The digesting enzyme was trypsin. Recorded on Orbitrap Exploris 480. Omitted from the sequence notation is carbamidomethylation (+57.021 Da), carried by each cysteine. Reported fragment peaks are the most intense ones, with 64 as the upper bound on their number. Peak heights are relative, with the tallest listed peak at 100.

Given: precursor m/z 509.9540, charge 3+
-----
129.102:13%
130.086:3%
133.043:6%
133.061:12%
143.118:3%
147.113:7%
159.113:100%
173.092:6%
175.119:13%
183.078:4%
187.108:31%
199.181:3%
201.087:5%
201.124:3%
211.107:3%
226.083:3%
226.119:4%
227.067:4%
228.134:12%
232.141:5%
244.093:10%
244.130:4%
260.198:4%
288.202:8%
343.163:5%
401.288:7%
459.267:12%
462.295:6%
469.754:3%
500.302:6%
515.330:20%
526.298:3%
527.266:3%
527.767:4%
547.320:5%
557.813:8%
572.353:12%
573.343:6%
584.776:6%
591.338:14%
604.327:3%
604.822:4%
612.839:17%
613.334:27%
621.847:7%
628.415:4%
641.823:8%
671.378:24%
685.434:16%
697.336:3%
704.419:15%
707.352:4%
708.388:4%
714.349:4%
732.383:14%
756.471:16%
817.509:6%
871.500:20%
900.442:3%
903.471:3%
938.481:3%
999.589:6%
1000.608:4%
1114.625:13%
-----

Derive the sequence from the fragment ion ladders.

With m/z 509.9540 and charge 3+, the precursor has a neutral mass of 1526.840 Da.

y ladder as read from the C-terminus, with water plus a proton (19.018) as the base:
y1 175.119: +156.101 = R
y2 288.202: +113.083 = L/I
y3 401.288: +113.086 = L/I
y4 515.330: +114.042 = N
y5 628.415: +113.085 = L/I
y6 685.434: +57.019 = G
y7 756.471: +71.037 = A
y8 871.500: +115.029 = D
y9 999.589: +128.089 = K
y10 1114.625: +115.036 = D
From the final y ion to the whole peptide (MH+): 413.22 = a gap (residues unknown)

b fragments, read from the N-terminus, starting with one proton (1.007):
b2 187.108: +186.101 = maybe S + V; order not shown
b ion 900.442: +713.334 = a gap (residues unknown)

Between the cleavages of b 187.108 and y 1114.625, by the precursor mass: 227.12 = maybe A + R, or L/I + N, or Q + V; order not shown

From these steps alone: [186.101 Da][227.12 Da]DKDAGLNLLR. L stands for leucine or isoleucine, which have the same mass.

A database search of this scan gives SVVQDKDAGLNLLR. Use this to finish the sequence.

186.101 = SV (calculated 186.100)
227.12 = VQ (calculated 227.127)
Its calculated mass is 1526.842 Da, and the precursor gives 1526.840.

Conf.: 99%
Assignments: a(2)+ = 159.113, y(1)+ = 175.119, b(2)+ = 187.108, int. VQ = 228.134, int. QD = 244.093, int. DK = 244.130, y(2)+ = 288.202, int. VQD = 343.163, y(3)+ = 401.288, y(9)++ = 500.302, y(4)+ = 515.330, y(10)++ = 557.813, y(11)-H2O++ = 612.839, y(11)-NH3++ = 613.334, y(11)++ = 621.847, y(5)+ = 628.415, y(12)++ = 671.378, y(6)+ = 685.434, y(7)+ = 756.471, y(8)+ = 871.500, b(9)+ = 900.442, y(9)+ = 999.589, y(10)+ = 1114.625